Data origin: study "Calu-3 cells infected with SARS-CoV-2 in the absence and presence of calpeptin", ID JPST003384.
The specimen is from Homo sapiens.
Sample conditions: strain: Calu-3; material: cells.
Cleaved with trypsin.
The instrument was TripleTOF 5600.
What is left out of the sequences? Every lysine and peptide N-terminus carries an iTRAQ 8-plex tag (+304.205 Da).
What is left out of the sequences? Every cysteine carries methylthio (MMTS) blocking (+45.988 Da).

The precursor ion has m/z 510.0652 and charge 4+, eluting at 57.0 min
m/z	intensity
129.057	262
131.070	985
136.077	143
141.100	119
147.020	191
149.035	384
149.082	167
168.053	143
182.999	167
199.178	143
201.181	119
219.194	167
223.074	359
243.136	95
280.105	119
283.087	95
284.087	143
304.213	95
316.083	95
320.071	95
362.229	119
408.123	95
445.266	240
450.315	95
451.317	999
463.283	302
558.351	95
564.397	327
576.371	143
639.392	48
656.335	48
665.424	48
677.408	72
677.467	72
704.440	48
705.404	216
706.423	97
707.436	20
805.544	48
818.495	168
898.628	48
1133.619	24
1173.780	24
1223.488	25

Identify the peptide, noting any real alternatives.
GTIEILSDVQLIK, confident, 99%

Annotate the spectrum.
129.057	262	unassigned
131.070	985	unassigned
136.077	143	unassigned
141.100	119	unassigned
147.020	191	unassigned
149.035	384	unassigned
149.082	167	unassigned
168.053	143	unassigned
182.999	167	unassigned
199.178	143	unassigned
201.181	119	unassigned
219.194	167	unassigned
223.074	359	unassigned
243.136	95	unassigned
280.105	119	unassigned
283.087	95	unassigned
284.087	143	unassigned
304.213	95	unassigned
316.083	95	unassigned
320.071	95	unassigned
362.229	119	b1
408.123	95	unassigned
445.266	240	b2-H2O
450.315	95	unassigned
451.317	999	y1
463.283	302	b2
558.351	95	b3-H2O
564.397	327	y2
576.371	143	b3
639.392	48	unassigned
656.335	48	unassigned
665.424	48	unassigned
677.408	72	a4
677.467	72	unassigned
704.440	48	unassigned
705.404	216	b4
706.423	97	unassigned
707.436	20	unassigned
805.544	48	y4
818.495	168	b5
898.628	48	unassigned
1133.619	24	b8
1173.780	24	unassigned
1223.488	25	unassigned